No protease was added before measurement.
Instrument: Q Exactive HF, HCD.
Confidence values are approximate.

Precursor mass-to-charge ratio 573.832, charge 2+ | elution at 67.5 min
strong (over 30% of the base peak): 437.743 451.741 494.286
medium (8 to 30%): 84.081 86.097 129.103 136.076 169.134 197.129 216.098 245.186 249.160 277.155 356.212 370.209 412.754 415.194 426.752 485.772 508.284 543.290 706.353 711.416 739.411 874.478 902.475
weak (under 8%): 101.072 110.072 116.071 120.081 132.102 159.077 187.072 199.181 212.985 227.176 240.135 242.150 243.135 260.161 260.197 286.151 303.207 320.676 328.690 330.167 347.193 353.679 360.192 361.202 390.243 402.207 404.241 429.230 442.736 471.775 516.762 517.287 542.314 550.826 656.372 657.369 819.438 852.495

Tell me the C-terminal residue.
Leucine or isoleucine, symbol L/I.

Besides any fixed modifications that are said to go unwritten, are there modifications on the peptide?
Negative.

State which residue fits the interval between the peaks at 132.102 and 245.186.
The spacing of 113.084 matches leucine or isoleucine (L/I), whose residue mass is 113.084.

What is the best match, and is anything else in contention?
REEKPVYIL
Certainty: confident

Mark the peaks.
ion	m/z
b7^2	451.741
immonium L/I	86.097
b6	739.411
b8^2	508.284
b7	902.475
immonium Y	136.076
b4	543.290
y2	245.186
a6	711.416
b6^2	370.209
immonium K-NH3	84.081
b3	415.194
a7	874.478
internal PVY	360.192
y1	132.102
y2-H2O	227.176
b5^2	320.676
b2	286.151
b6-H2O^2	361.202
b7-H2O^2	442.736

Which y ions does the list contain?
y1 and y2.

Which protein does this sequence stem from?
Cadherin-6 (CDH6, P55285), residues 118 to 126.

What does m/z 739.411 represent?
The ion observed at m/z 739.411 is b6. It represents the first 6 residues (REEKPV), charge 1+.